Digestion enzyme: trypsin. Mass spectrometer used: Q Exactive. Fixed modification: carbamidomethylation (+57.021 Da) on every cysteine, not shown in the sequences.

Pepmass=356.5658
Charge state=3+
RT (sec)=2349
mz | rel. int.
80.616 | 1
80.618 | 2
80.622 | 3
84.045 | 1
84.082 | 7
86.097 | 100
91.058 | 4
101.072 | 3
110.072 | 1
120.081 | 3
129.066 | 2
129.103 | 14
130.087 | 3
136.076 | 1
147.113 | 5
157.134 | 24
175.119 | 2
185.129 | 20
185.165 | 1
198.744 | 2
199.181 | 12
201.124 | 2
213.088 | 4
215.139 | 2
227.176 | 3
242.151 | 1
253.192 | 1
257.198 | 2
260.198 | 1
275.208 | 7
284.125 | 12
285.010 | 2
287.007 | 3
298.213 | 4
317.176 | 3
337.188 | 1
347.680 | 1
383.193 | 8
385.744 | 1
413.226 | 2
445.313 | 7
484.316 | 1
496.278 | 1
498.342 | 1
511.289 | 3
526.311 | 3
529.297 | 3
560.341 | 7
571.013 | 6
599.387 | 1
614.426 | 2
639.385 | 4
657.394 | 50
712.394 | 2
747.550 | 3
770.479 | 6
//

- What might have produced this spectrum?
  #1 IALLPDAVKK | 99%

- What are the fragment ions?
  imm(K-NH3) 84.082, imm(L/I) 86.097, y1-H2O 129.103, y1-NH3 130.087, y1 147.113, a2 157.134, b2 185.129, internal-LL-CO 199.181, internal-PD 213.088, internal-LL 227.176, y2-H2O 257.198, y2 275.208, internal-PDA 284.125, b3 298.213, internal-PDAV 383.193, y7(2+) 385.744, y4 445.313, internal-PDAVK 511.289, y5 560.341, y6-H2O 639.385, y6 657.394, y7 770.479